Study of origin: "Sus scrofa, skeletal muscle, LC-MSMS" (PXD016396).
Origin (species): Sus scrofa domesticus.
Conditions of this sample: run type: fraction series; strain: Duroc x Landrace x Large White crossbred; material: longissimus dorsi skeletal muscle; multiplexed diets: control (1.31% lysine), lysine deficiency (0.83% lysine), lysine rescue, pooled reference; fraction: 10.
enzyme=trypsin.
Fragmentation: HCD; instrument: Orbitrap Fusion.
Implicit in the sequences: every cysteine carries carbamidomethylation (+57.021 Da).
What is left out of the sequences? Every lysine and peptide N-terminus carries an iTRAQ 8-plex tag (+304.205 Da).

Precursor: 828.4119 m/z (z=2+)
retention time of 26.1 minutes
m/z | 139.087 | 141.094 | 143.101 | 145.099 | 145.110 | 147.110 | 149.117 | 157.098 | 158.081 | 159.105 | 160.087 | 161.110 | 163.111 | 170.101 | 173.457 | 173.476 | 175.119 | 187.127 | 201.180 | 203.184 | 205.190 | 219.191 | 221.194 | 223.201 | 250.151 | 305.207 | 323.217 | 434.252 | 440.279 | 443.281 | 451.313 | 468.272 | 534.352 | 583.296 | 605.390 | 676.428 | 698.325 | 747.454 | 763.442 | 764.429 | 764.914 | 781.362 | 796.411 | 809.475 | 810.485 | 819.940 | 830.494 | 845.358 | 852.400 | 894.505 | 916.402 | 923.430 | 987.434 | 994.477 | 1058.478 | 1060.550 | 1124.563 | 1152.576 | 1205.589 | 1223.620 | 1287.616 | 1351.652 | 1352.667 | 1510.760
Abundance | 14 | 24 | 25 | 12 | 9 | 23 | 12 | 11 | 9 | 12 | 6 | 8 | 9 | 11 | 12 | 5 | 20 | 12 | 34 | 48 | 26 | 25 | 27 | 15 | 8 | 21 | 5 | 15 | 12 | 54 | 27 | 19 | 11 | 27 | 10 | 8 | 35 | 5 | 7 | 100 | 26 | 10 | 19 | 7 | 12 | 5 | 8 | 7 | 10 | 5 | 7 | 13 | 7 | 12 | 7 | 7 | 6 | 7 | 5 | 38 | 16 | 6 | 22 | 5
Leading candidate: YDDM(ox)AAAM(ox)K
Posterior probability: 90%
PTMs: oxidation on M4 and oxidation on M8
Chemical formula: C56[13C]14H114N16[15N]2O23S2
Calculated monoisotopic mass: 1654.8156 Da
Precursor error: -3.8 ppm
Share of listed intensity explained: 25%
Bonds covered: 8 of 8
Source protein: Tyrosine 3-monooxygenase/tryptophan 5-monooxygenase activation protein, beta (YWHAB, A0A0B8RVD2)
Precursor neutral mass: 1654.809 Da
Ions assigned: 451.313 y1+ +K; 468.272 b1+ +Y; 583.296 b2+ +D; 698.325 b3+ +D; 845.358 b4+ +M(ox); 916.402 b5+ +A; 987.434 b6+ +A; 1058.478 b7+ +A; 534.352 y2-CH4SO+; 605.390 y3-CH4SO+; 676.428 y4-CH4SO+; 781.362 b4-CH4SO+; 852.400 b5-CH4SO+; 923.430 b6-CH4SO+; 994.477 b7-CH4SO+; 440.279 a1+; 796.411 p-CH4SO++; 305.207 intact tag